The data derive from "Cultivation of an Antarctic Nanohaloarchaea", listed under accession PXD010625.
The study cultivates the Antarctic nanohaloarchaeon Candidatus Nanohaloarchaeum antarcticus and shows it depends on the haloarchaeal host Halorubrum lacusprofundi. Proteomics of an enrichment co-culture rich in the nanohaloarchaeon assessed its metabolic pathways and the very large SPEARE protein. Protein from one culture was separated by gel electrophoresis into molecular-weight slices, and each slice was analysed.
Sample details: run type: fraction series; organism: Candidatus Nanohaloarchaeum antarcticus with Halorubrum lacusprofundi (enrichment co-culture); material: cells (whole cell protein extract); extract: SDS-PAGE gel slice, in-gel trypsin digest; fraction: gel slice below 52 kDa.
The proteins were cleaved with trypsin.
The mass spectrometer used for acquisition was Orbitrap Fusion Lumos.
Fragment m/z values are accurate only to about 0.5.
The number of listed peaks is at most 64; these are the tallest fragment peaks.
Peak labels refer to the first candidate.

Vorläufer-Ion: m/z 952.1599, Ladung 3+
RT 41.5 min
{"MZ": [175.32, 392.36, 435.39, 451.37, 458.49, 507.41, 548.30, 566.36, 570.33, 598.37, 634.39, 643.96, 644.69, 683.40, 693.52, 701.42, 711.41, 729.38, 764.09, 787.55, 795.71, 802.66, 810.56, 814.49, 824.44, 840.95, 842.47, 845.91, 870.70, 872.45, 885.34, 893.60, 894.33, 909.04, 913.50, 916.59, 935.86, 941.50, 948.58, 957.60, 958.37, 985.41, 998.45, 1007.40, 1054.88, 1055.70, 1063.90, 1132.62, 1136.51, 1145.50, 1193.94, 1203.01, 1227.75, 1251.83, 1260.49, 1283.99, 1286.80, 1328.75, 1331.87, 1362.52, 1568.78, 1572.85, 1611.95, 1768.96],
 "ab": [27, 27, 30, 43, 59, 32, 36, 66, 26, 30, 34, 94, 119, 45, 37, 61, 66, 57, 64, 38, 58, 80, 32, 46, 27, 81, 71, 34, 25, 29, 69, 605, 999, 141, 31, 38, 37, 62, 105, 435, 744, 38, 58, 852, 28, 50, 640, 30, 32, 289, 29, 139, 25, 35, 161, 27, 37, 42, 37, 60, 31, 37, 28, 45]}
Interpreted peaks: 175.32 y(1) +R | 458.49 y(4) +GLL | 787.55 y(7) +TVE | 916.59 y(8) +E | 1286.80 y(11) +TLR | 643.96 y(11)++ | 795.71 y(14)++ +TSD | 893.60 y(16)++ +PV | 957.60 y(17)++ +K | 1007.40 y(18)++ +V | 1063.90 y(19)++ +L | 1145.50 y(20)++ +Y | 1203.01 y(21)++ +D | 1260.49 y(22)++ +D | 1362.52 y(24)++ +GF | 451.37 b(4) | 566.36 b(5) +D | 729.38 b(6) +Y | 842.47 b(7) +L | 941.50 b(8) +V | 1568.78 b(14) | 1227.75 b(22)++ | 948.58 y(17)-H2O++ | 548.30 b(5)-H2O | 711.41 b(6)-H2O | 824.44 b(7)-H2O | 1331.87 b(24)-H2O++ | 814.49 a(7) | 913.50 a(8)
Interpretation: MGFDDYLVKPVTSDTLRETVEGLLR (99%)
Modified residues: none
Chemical formula: C126H204N32O41S
Theoretical neutral mass: 2853.4582 Da
Error: -0.1 ppm
Precursor neutral mass: 2853.458 Da
Residues whose order the peaks leave open: G2-F3, P10-V11, T12-D14, T15-R17, T19-E21